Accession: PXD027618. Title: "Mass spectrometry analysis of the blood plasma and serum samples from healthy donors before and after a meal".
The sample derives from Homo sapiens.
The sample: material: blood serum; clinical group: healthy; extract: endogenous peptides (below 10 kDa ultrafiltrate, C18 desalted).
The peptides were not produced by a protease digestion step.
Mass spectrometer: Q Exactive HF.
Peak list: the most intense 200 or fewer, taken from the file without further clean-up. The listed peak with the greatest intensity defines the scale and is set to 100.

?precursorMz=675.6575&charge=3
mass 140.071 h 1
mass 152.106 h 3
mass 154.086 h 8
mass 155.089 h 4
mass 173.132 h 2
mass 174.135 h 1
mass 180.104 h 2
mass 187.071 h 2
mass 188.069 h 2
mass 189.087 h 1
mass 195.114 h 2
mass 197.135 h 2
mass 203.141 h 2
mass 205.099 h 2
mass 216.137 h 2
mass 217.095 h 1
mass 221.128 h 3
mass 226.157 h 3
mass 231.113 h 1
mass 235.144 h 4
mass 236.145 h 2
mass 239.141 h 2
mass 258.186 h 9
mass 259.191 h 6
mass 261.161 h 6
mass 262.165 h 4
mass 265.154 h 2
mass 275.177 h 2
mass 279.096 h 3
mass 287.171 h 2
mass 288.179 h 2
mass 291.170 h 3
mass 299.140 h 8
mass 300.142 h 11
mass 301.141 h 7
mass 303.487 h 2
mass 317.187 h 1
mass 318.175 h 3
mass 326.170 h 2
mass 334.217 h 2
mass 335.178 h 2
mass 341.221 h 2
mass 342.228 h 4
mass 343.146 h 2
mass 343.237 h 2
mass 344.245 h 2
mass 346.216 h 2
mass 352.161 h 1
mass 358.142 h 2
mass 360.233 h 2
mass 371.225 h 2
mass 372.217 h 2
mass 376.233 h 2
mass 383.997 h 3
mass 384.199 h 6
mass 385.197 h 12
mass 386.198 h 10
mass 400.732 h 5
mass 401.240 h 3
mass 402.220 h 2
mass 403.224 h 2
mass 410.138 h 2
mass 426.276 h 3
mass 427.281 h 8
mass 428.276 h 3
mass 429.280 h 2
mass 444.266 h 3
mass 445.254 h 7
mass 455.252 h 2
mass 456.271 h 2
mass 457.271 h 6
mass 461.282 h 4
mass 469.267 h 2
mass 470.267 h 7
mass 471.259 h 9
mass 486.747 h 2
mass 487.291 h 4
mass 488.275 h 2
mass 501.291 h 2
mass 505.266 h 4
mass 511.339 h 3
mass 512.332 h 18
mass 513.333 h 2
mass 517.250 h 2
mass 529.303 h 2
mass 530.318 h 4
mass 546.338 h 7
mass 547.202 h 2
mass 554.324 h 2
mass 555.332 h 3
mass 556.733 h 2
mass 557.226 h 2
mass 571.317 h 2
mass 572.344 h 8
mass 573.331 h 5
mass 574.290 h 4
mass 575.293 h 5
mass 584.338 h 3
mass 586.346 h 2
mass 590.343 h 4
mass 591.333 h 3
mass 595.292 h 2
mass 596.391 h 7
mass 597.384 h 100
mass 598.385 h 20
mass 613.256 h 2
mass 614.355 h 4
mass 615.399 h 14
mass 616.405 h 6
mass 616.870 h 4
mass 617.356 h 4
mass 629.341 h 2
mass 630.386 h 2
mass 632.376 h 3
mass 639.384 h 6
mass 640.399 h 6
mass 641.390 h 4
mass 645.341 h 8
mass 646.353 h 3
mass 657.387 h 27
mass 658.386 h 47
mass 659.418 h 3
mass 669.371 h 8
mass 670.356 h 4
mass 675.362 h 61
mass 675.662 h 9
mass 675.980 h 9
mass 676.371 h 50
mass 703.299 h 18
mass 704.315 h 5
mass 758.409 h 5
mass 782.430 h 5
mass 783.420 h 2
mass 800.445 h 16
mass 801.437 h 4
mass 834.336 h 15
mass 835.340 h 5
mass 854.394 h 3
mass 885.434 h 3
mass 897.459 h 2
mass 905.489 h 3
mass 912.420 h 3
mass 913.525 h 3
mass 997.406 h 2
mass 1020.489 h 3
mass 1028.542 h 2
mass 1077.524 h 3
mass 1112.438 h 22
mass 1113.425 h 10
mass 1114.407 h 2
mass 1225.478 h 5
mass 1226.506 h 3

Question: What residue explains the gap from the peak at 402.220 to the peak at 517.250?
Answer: The gap comes to 115.030. The residue that fits is aspartate (D), residue mass 115.027.

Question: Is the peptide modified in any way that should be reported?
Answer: None.

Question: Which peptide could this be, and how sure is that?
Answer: STRGDADMYDLPKKEDAL (prob. 0.99)

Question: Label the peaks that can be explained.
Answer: [(1112.438, "b10+"), (703.299, "b7+"), (800.445, "y7+"), (834.336, "b8+"), (385.197, "b4-NH3+"), (1113.425, "b10+ isotope"), (675.662, "prec+++"), (384.199, "b4-H2O+"), (457.271, "y8++"), (400.732, "y7++"), (1225.478, "b11+"), (782.430, "y7-H2O+"), (575.293, "y5+"), (835.340, "b8+ isotope"), (801.437, "y7+ isotope"), (913.525, "y8+"), (854.394, "b15++"), (401.240, "y7++ isotope"), (318.175, "y3+"), (203.141, "y2+"), (517.250, "b5+"), (556.733, "b10++"), (410.138, "int(DMY)"), (997.406, "b9+"), (402.220, "b4+"), (557.226, "b10++ isotope"), (613.256, "b11++"), (783.420, "y7-NH3+"), (1028.542, "y9+"), (326.170, "int(DLP)"), (343.146, "b7-H2O++"), (352.161, "b7++"), (189.087, "b2+"), (317.187, "a3+")]
Apparently also in the isolation window: SGEGDFLAEGGGVR (2+, m/z 675.82): y5+ 445.254, y6+ 574.290, y8+ 758.409, y9+ 905.489, y11+ 1077.524